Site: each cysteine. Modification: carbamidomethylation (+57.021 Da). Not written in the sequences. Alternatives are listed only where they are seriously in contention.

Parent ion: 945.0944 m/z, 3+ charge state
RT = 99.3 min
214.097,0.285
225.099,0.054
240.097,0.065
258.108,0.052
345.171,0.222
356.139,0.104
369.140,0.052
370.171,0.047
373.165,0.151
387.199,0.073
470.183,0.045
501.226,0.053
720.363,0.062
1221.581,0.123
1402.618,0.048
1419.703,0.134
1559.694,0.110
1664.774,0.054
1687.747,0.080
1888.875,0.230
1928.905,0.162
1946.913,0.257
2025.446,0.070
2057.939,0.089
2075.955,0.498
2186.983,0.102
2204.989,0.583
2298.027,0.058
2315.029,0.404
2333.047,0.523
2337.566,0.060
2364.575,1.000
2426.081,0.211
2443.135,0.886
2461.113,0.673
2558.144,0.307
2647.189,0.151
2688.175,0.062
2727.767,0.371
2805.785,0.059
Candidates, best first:
- WWQQEEQLEPEESREEVSFPDR [90%]
Calculated monoisotopic mass: 2832.2627 Da | Intensity explained: 52% | Bonds covered: 9 of 21 | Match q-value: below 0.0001 | Protein: Secretogranin-1 (Chgb, O35314) | Location: 478-499 | Measured neutral mass: 2832.261 Da | Order taken from the database: Q7-E12, S13-E16, V17-F19, P20-R22
Peaks accounted for: 387.199 y3; 720.363 y6; 1221.581 y10; 1946.913 y16; 2075.955 y17; 2204.989 y18; 2333.047 y19; 2461.113 y20; 2647.189 y21; 373.165 b2; 501.226 b3; 370.171 y3-NH3; 1559.694 y13-NH3; 1687.747 y14-H2O; 1928.905 y16-H2O; 2057.939 y17-H2O; 2186.983 y18-H2O; 2315.029 y19-H2O; 345.171 a2; 240.097 internal QE-H2O; 258.108 internal QE

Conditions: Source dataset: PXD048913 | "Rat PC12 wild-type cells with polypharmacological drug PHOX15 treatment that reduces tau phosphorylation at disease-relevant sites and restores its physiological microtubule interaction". Sample: Rattus norvegicus. The protease here was trypsin. Measured on Q Exactive.